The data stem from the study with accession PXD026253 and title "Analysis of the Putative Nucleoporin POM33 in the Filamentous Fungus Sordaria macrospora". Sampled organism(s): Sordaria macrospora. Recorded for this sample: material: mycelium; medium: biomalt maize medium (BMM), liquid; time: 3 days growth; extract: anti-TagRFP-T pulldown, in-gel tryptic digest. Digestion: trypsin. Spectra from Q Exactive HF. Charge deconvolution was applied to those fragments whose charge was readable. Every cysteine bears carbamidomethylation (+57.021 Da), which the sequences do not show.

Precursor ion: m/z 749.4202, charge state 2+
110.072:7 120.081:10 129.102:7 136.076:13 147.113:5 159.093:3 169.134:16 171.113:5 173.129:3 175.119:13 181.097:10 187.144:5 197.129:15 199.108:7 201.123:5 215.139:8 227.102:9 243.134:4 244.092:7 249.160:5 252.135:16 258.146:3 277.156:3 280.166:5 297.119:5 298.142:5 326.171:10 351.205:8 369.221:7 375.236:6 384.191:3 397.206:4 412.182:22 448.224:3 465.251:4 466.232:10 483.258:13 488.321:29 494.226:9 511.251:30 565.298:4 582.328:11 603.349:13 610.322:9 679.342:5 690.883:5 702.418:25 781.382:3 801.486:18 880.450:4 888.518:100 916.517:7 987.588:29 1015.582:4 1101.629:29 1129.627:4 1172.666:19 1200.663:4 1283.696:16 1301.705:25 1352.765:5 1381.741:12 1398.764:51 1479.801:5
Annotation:
a2	169.134
int. TV-28	173.129
y1	175.119
int. LT-28	187.144
b2	197.129
int. PT[+27.9949]-28	199.108
int. TV	201.123
int. LT	215.139
int. PT[+27.9949]	227.102
int. PT[+27.9949]A	298.142
b3	326.171
y3	375.236
b4	397.206
int. PT[+27.9949]AN	412.182
a5	483.258
y4	488.321
b5-17	494.226
b5	511.251
a6	582.328
y5	603.349
b6	610.322
b7-18	679.342
y13-18^2	690.883
y6	702.418
y7	801.486
y8	888.518
y9	987.588
y10	1101.629
y11	1172.666
y12-18	1283.696
y12	1301.705
y13-17	1381.741
y13	1398.764
Rank 1: VPT[+27.9949]ANVSVVDLTVR
Estimated probability: 70%
Next best: VPTANVS[+27.9949]VVDLTVR 15%; other 15%
The fragments leave the site open.
Protein: Glyceraldehyde-3-phosphate dehydrogenase (GPD, Q8WZN0) | Residues: 234-247 | Species: Sordaria macrospora | Neutral mass: 1496.826 Da